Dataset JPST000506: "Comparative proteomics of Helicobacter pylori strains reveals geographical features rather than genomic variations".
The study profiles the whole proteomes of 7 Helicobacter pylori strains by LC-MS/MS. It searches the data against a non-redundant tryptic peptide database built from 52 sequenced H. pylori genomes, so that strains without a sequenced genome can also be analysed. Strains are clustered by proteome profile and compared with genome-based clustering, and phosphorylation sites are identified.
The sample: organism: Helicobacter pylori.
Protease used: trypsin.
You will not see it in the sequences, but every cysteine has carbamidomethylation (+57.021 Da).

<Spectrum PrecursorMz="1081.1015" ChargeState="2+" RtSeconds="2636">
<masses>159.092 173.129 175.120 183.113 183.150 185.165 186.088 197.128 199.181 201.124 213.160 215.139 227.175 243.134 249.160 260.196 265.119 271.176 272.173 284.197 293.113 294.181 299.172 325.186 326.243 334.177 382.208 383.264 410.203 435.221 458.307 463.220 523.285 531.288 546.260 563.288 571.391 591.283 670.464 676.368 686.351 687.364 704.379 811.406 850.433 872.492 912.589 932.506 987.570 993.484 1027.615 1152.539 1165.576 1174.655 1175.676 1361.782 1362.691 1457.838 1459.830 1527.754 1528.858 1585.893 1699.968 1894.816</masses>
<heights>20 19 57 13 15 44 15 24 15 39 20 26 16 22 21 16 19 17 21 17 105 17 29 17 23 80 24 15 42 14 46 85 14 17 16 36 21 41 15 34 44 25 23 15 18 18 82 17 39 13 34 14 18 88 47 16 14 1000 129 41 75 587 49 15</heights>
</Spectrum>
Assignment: GLYEIGAPSVFDLEVLGLLR
Probability correct: 0.70
Runners-up: GLYELGAPSVFDLEVLGLLR, 0.25
I/L variants: identical fragment masses.
Neutral mass: 2160.188 Da
Peak identities (first sequence): 175.120 y1; 458.307 y4; 571.391 y5; 670.464 y6; 912.589 y8; 1027.615 y9; 1457.838 y13; 1528.858 y14; 1585.893 y15; 334.177 b3; 463.220 b4; 1362.691 b13; 271.176 y2-NH3; 686.351 b7-H2O; 435.221 a4; 185.165 VL-CO internal; 199.181 LL-CO internal; 213.160 VL internal; 215.139 EI-CO internal; 227.175 LL internal; 243.134 EI internal; 265.119 YE-CO internal; 284.197 LGL internal; 293.113 YE internal; 383.264 VLGL internal; 546.260 PSVFD internal